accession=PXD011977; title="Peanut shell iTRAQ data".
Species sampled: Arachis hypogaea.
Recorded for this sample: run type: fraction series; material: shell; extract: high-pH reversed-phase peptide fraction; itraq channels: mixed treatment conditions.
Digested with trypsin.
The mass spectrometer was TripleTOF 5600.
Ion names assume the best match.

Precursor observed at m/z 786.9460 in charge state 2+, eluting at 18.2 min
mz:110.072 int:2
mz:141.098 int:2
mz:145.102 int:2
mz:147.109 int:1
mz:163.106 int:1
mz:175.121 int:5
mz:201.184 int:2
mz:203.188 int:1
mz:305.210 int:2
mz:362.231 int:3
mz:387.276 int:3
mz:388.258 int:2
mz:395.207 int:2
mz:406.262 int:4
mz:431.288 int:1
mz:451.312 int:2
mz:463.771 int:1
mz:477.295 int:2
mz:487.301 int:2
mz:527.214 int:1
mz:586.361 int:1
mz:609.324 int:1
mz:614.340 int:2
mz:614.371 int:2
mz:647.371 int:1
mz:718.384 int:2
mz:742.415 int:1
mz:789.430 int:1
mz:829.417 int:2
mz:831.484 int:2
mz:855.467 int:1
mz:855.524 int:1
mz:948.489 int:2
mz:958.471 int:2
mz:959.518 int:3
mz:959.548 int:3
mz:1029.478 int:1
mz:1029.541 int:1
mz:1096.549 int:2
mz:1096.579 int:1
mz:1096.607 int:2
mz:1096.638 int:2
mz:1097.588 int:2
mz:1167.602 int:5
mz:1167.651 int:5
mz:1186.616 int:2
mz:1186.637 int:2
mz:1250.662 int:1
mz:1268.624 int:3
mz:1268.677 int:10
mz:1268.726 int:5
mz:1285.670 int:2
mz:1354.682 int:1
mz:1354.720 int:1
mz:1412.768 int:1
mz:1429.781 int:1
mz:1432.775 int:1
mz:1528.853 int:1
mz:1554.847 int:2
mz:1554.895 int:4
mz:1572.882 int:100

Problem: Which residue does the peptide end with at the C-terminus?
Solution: Arginine, symbol R.

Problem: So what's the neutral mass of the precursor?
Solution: Mass (neutral) 1571.877 Da, computed as (m/z − 1.00728) × 2.

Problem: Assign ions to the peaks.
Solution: 175.121 y1 +R, 387.276 y3 +VI, 718.384 y6 +AME, 831.484 y7 +L, 959.548 y8 +Q, 1096.607 y9 +H, 1167.651 y10 +A, 406.262 b1 +[iTRAQ8plex]-T, 477.295 b2 +A, 742.415 b4 +HQ, 463.771 b6++ +LA, 1186.616 b8 +ME, 1285.670 b9 +V, 1268.677 b9-NH3, 586.361 a3, 1572.882 p, 110.072 imm H

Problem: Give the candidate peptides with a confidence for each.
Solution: [iTRAQ8plex]-TAHQLAMEVIR
ID confidence: confident
Other candidates: none

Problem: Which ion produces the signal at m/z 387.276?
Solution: You are looking at y3 at m/z 387.276, which corresponds to the last 3 residues (VIR), charge 1+.